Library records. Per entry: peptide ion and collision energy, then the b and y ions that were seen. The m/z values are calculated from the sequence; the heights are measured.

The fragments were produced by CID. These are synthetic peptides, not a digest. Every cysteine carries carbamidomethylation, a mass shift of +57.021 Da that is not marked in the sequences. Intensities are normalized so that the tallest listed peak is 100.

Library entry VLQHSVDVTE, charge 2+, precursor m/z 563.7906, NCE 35
213.160	2	b2
249.108	61	y2
348.177	5	y3
390.206	1	b7^2+
439.740	8	b8^2+
457.714	1	y8^2+
463.203	9	y4
478.277	3	b4
490.264	45	b9^2+
514.256	3	y9^2+
649.304	1	y6
664.378	15	b6
779.405	14	b7
786.363	2	y7
878.473	100	b8
914.421	4	y8
979.521	31	b9

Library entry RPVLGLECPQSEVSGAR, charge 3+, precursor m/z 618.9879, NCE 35
246.156	2	y2
254.161	3	b2
303.178	13	y3
318.713	5	b6^2+
353.230	4	b3
383.235	14	b7^2+
390.210	35	y4
463.250	76	b8^2+
465.736	100	y9^2+
466.314	74	b4
489.278	39	y5
511.776	5	b9^2+
523.335	7	b5
545.751	45	y10^2+
575.805	27	b10^2+
610.272	34	y11^2+
618.321	1	y6
636.419	19	b6
666.814	2	y12^2+
683.843	35	b12^2+
695.325	3	y13^2+
705.353	48	y7
733.377	36	b13^2+
751.867	6	y14^2+
765.462	41	b7
776.893	21	b14^2+
801.401	1	y15^2+
805.404	6	b15^2+
833.411	5	y8
840.922	8	b16^2+
925.492	86	b8
930.464	73	y9
1090.495	6	y10

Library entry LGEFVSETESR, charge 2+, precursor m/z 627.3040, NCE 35
262.151	7	y2
300.155	10	b3
354.662	1	y6^2+
391.194	7	y3
404.196	1	y7^2+
447.224	13	b4
477.730	2	y8^2+
492.241	17	y4
542.251	5	y9^2+
546.292	31	b5
570.762	3	y10^2+
621.284	8	y5
708.316	100	y6
762.367	4	b7
807.384	34	y7
863.415	2	b8
954.453	19	y8
992.457	3	b9
1083.495	2	y9
1140.517	3	y10

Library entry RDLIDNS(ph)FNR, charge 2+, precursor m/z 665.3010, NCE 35
272.135	15	b2
289.162	6	y2
364.190	1	b6^2+
385.219	3	b3
436.230	29	y3
447.689	1	b7^2+
473.195	2	y7^2+
498.303	16	b4
521.224	1	b8^2+
529.737	2	y8^2+
578.245	2	b9^2+
603.229	13	y4
613.330	100	b5
717.272	34	y5
727.373	8	b6
832.299	13	y6
894.372	2	b7
945.383	4	y7
1041.440	2	b8
1058.467	12	y8
1155.483	4	b9
1173.494	2	y9

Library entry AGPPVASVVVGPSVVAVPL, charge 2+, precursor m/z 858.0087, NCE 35
328.223	1	y3
422.240	2	b5
493.277	2	b6
498.329	1	y5
679.377	10	b8
778.446	32	b9
781.482	6	y8
838.503	100	y9
877.514	87	b10
934.536	8	b11
937.572	27	y10
1036.640	13	y11
1217.689	5	b14
1293.778	1	y14
1316.757	4	b15
1387.794	5	b16
1486.863	95	b17

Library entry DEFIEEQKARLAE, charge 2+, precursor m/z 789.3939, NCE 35
245.077	22	b2
332.182	2	y3
344.211	1	y6^2+
392.145	52	b3
472.762	3	y8^2+
488.283	36	y4
505.229	17	b4
537.283	11	y9^2+
559.320	59	y5
593.825	27	y10^2+
623.807	100	b10^2+
634.272	14	b5
667.359	76	y11^2+
680.349	26	b11^2+
687.415	37	y6
715.867	54	b12^2+
731.880	61	y12^2+
763.314	15	b6
815.473	38	y7
891.373	9	b7
944.516	55	y8
1019.468	3	b8
1073.559	88	y9
1090.505	21	b9
1186.643	22	y10
1246.606	9	b10
1333.711	4	y11

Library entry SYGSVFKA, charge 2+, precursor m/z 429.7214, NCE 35
218.150	3	y2
251.103	33	b2
276.163	2	y5^2+
308.124	4	b3
365.218	10	y3
385.198	22	b7^2+
386.205	2	y7^2+
395.156	4	b4
464.287	6	y4
494.225	4	b5
551.319	5	y5
608.340	100	y6
641.293	6	b6
769.388	6	b7

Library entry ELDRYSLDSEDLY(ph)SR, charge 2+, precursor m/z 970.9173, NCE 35
439.224	1	b7^2+
475.187	2	y7^2+
496.738	7	b8^2+
505.181	15	y3
514.262	5	b4
532.700	2	y8^2+
589.242	2	y9^2+
618.265	57	y4
632.758	4	y10^2+
677.325	7	b5
733.292	17	y5
764.357	5	b6
792.341	31	y12^2+
840.345	3	b13^2+
849.854	7	y13^2+
862.334	4	y6
877.441	10	b7
883.861	5	b14^2+
906.396	13	y14^2+
949.366	100	y7
992.468	63	b8
1064.393	17	y8
1079.500	3	b9
1177.477	10	y9
1208.543	9	b10
1264.509	16	y10
1323.570	23	b11
1427.573	9	y11
1436.654	7	b12
1679.684	2	b13
1766.716	2	b14

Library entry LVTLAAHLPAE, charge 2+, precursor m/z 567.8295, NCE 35
213.160	20	b2
219.098	3	y2
314.207	12	b3
316.150	47	y3
353.716	1	b7^2+
410.258	4	b8^2+
411.229	3	y8^2+
427.292	8	b4
429.234	22	y4
458.784	16	b9^2+
461.753	33	y9^2+
494.303	26	b10^2+
498.329	18	b5
511.287	12	y10^2+
637.330	40	y6
706.425	20	b7
708.367	50	y7
819.509	84	b8
821.452	22	y8
916.561	2	b9
922.499	100	y9
987.599	41	b10
1021.568	1	y10

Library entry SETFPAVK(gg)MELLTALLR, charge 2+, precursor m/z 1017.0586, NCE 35
401.287	5	y3
472.324	7	y4
573.372	12	y5
633.288	2	b6
651.384	3	y10^2+
686.456	10	y6
700.918	3	y11^2+
730.876	1	b12^2+
732.356	6	b7
736.437	2	y12^2+
781.400	1	b13^2+
784.963	100	y13^2+
799.540	9	y7
816.919	1	b14^2+
858.497	23	y14^2+
909.021	9	y15^2+
928.583	15	y8
930.003	4	b16^2+
973.543	7	y16^2+
974.494	18	b8
1059.623	29	y9
1105.535	2	b9
1234.577	2	b10
1301.761	38	y10
1347.661	5	b11
1400.829	9	y11
1460.745	4	b12
1471.866	5	y12
1561.793	3	b13
1568.919	28	y13
1632.830	2	b14
1715.988	2	y14
1745.914	2	b15
1858.998	2	b16

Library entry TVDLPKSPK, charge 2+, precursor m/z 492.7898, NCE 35
201.123	18	b2
244.166	4	y2
278.676	2	y5^2+
316.150	26	b3
331.198	6	y3
335.218	2	y6^2+
392.732	28	y7^2+
419.737	3	b8^2+
429.234	100	b4
442.266	9	y8^2+
459.293	1	y4
556.345	43	y5
654.382	2	b6
669.429	13	y6
741.414	4	b7
784.456	71	y7
838.467	2	b8

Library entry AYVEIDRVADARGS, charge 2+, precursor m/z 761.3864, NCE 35
334.176	2	b3
390.210	59	y4
416.225	19	y8^2+
463.219	1	b4
505.237	2	y5
530.281	5	y10^2+
576.303	2	b5
644.336	2	y12^2+
675.342	4	y7
691.330	1	b6
708.865	2	b13^2+
725.868	1	y13^2+
831.443	4	y8
847.431	2	b7
946.499	2	b8
1017.536	3	b9
1132.563	100	b10
1188.597	3	y11
1203.600	2	b11